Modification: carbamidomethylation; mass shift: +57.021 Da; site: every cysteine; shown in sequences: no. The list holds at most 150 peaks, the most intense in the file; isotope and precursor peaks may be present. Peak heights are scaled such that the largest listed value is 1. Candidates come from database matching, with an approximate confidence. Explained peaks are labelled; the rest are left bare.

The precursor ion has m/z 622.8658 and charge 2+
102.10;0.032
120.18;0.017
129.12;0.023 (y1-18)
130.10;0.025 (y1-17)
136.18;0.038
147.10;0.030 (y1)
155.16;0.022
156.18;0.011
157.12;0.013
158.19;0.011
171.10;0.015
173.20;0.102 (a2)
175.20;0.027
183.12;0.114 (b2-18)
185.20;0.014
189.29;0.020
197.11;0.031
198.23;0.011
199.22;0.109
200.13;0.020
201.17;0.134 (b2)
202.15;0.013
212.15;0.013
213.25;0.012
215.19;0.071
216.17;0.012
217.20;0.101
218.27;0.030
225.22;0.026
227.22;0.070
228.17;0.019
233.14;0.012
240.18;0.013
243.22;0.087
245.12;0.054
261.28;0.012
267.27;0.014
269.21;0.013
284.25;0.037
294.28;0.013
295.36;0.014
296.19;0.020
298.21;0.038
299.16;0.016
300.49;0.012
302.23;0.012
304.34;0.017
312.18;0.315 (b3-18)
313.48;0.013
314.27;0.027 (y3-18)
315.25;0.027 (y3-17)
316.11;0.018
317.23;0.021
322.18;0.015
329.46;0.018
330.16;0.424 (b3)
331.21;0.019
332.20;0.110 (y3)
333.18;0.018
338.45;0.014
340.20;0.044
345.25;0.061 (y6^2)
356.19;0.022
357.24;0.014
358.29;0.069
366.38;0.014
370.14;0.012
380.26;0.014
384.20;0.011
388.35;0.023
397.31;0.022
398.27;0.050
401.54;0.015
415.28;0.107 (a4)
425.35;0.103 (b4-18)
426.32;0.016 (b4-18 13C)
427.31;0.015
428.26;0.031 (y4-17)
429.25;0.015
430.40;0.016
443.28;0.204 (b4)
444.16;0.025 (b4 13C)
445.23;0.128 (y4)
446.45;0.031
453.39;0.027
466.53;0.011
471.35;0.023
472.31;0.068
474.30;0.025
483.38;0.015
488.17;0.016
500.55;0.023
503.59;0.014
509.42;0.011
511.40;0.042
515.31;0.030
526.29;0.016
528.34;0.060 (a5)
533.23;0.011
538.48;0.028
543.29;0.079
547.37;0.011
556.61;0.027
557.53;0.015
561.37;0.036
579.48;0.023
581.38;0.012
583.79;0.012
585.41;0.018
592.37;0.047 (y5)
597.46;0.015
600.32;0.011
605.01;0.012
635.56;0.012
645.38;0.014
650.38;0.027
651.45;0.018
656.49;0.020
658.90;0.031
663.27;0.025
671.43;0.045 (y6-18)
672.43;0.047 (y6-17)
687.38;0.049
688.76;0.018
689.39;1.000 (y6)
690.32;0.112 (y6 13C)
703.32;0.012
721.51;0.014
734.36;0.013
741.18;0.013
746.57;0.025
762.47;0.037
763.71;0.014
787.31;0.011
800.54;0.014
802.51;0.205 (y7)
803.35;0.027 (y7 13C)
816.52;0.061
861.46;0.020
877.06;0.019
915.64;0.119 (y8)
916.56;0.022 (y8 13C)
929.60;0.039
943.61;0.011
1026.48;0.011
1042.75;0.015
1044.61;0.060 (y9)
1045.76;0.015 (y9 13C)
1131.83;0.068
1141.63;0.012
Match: LSELLPFLNAK
Conf.: secure
Modified residues: none | Mass error: -0.5 ppm | Share of listed intensity explained: 56% | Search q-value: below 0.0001 | Protein's organism: Salmonella phage | Measured neutral mass: 1243.717 Da | Order taken from the database: L1-S2, N9-A10

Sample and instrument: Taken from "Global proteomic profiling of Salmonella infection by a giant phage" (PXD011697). Sample organism: Salmonella phage SPN3US. Experimental condition: material: cells; medium: M9CA medium with glucose. Proteolytic enzyme: trypsin. Analysis was carried out on Orbitrap Fusion Lumos. The fragment scans are low resolution (about ±0.5 m/z).